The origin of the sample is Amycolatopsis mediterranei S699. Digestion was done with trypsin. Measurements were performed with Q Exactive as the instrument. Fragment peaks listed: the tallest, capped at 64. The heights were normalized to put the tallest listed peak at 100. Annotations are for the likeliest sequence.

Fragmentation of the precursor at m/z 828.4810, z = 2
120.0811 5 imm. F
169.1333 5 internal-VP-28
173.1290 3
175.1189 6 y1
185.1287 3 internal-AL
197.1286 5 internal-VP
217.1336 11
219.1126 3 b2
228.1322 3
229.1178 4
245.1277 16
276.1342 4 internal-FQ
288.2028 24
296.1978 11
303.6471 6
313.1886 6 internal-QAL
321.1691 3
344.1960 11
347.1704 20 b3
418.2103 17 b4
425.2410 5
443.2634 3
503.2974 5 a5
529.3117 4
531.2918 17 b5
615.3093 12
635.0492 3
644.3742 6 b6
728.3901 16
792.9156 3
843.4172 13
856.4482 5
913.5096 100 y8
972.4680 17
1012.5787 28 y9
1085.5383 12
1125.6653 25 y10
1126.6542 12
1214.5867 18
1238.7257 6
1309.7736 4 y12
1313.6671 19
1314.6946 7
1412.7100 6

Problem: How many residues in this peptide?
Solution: 15 residues long.

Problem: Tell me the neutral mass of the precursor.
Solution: In daltons, 1654.947, from (m/z − 1.00728) × 2.

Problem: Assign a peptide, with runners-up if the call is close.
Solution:
* AFQALLVPGLLQTER (prob. 99%)